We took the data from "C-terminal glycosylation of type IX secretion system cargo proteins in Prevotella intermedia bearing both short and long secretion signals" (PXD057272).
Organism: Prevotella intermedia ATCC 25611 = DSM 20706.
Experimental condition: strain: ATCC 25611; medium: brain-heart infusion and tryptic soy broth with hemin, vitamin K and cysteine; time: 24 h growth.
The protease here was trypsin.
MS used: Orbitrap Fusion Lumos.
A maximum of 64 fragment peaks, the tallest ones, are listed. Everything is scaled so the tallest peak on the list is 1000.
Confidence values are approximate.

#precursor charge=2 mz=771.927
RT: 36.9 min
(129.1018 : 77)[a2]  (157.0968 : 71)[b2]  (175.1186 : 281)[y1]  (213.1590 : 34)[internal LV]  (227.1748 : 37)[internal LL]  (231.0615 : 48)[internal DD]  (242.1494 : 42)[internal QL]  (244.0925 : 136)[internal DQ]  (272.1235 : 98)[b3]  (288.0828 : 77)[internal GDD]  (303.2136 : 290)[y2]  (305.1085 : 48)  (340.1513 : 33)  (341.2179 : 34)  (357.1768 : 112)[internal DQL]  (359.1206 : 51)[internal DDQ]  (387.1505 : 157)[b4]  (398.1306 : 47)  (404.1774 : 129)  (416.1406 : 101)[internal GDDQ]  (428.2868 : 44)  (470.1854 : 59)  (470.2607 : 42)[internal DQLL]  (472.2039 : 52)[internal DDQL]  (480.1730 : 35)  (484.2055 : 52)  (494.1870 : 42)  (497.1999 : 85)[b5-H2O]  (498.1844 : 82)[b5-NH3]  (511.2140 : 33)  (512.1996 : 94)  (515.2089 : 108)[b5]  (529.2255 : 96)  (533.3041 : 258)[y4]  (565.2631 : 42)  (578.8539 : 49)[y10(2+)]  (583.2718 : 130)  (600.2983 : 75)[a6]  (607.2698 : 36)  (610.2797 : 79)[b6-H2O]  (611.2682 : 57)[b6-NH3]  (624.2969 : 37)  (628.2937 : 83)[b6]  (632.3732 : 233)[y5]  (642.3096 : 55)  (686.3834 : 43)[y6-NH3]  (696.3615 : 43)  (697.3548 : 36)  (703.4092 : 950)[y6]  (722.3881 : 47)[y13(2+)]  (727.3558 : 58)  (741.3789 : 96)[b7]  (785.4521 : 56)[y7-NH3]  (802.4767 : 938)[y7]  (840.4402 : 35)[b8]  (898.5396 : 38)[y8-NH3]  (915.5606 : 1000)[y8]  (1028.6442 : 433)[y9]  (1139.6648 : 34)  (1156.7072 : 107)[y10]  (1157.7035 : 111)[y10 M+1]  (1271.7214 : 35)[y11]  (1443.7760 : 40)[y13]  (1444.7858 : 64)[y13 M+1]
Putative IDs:
  VGDDQLLVAVTEKR: 99%
Molecular formula: C66H115N19O23 | Theoretical neutral mass: 1541.8413 Da | Explained intensity: 85% | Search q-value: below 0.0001